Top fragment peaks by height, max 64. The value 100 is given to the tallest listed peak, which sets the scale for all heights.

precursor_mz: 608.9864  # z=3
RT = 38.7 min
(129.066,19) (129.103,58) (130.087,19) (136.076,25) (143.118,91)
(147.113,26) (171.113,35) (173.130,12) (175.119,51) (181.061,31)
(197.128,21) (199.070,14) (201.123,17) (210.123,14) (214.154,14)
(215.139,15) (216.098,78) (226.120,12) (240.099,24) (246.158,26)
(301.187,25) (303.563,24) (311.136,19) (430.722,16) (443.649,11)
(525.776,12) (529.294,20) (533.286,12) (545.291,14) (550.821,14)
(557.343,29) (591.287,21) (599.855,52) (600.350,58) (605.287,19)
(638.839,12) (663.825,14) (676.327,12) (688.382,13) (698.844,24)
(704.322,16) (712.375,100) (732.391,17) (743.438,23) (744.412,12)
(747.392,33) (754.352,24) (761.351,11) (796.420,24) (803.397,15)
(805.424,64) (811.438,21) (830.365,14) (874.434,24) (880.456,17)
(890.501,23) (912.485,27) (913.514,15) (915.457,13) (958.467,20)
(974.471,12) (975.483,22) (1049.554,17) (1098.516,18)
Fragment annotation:
m/z 175.119: y1 +R
m/z 246.158: y2 +A
m/z 712.375: y7
m/z 811.438: y8 +V
m/z 912.485: y9 +T
m/z 1049.554: y10 +H
m/z 638.839: y13^2 +AGV
m/z 688.382: y14^2 +V
m/z 805.424: y16^2 +FS
m/z 216.098: b2 +SQ
m/z 796.420: y16-18^2
m/z 199.070: b2-17
Best match: SQFSVAGVHTVPGSPQAR
Estimated probability: 90%
Other candidates: none in contention
Share of listed intensity explained: 28%
Neutral mass: 1823.937 Da
Order not fixed by the main ion series: S1-Q2, F3-S4, A6-V8, P12-Q16
Likely co-fragmented peptide: GIEQAVQSHAVAEEEAR (3+), giving b2 171.113, y6 704.322, y7 803.397, y8 874.434, y10 1098.516

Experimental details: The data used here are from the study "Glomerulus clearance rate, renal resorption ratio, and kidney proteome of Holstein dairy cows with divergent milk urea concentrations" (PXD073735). Sample origin: Bos taurus. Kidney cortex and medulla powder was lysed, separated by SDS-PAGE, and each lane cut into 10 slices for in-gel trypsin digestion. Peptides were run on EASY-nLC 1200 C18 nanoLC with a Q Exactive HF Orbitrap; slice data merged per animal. The sample: strain: German Holstein; material: kidney cortex and medulla; medium: total mixed ration, 15% crude protein. Protein digestion was performed with trypsin. What were the spectra measured on? Q Exactive HF.